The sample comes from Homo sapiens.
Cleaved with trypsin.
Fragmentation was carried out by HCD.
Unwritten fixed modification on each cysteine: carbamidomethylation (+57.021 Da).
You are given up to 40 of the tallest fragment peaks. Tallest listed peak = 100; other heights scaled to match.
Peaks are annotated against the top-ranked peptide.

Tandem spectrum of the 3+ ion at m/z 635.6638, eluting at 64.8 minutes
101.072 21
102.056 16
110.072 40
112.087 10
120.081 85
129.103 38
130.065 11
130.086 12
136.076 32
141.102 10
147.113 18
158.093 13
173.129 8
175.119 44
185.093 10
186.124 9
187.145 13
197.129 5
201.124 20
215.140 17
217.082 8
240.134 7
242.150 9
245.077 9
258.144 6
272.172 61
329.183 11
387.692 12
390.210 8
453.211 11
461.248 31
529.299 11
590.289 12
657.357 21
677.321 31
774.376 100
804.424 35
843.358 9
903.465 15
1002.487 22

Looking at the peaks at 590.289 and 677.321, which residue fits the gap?
The residue mass of serine (S) is 87.032, which matches the gap of 87.032.

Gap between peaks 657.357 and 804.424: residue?
Taking the difference yields 147.067, in agreement with phenylalanine (F), residue mass 147.068.

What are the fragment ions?
101.07 imm. Q, 102.06 imm. E, 112.09 imm. R-17, 120.08 imm. F, 158.09 y1-17, 173.13 SL-28 internal, 175.12 y1, 185.09 PS internal, 201.12 SL internal, 217.08 SE internal, 240.13 b2-18, 242.15 LQ internal, 258.14 b2, 329.18 b3, 387.69 y7^2, 390.21 y3, 461.25 y4, 529.30 b5, 590.29 y5, 657.36 b6, 677.32 y6, 774.38 y7, 804.42 b7, 1002.49 y9

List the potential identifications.
1) KEASLQFVVEPSEATNR (confidence 0.99)

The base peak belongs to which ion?
The peak at m/z 774.376 belongs to y7, i.e. the last 7 residues (PSEATNR), charge 1+.

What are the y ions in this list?
y1, y3, y4, y5, y6, y7 and y9.

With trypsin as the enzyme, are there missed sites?
1, C-terminal to K1.

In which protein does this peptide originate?
Centromere protein C (CENPC, Q03188), residues 93 to 109.